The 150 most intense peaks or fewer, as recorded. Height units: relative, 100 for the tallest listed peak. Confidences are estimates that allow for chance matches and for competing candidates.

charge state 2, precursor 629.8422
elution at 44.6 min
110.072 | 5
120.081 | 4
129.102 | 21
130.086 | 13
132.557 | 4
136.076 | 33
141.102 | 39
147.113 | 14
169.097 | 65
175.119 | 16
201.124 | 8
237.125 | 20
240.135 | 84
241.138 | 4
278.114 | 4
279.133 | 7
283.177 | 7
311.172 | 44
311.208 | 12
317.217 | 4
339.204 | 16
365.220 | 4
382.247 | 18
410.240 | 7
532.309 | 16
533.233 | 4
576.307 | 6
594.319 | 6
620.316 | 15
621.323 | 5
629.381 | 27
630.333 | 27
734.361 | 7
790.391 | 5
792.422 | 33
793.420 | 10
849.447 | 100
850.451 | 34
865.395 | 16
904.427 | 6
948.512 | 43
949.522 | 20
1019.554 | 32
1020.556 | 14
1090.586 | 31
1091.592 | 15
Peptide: APAAVGPYSQGIK
Estimated confidence: 99%
Mods: none | Formula: C57H91N15O17 | Calculated monoisotopic mass: 1257.6717 Da | Precursor mass error: -1.5 ppm | Bonds covered: 8 of 12 | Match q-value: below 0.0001 | Order not fixed by the main ion series: A1-P2, P7-Y8, S9-Q10, G11-I12
Peak identities: 129.10 = y1-18, 130.09 = y1-17, 136.08 = immonium Y, 141.10 = a2, 147.11 = y1, 169.10 = b2, 240.14 = b3, 241.14 = b3+i, 283.18 = a4, 311.17 = b4, 317.22 = y3, 339.20 = internal PAAV, 382.25 = a5, 410.24 = b5, 532.31 = y5, 533.23 = internal PYSQG, 792.42 = y7, 793.42 = y7+i, 849.45 = y8, 850.45 = y8+i, 948.51 = y9, 949.52 = y9+i, 1019.55 = y10, 1020.56 = y10+i, 1090.59 = y11, 1091.59 = y11+i

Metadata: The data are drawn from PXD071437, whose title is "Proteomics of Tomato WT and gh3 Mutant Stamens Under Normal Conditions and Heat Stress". Sample: Solanum lycopersicum. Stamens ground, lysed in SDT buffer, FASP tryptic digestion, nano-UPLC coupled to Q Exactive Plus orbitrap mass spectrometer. Conditions of this sample: strain: Micro-Tom; material: stamens from 10 mm floral buds. Digestion of the proteins employed trypsin.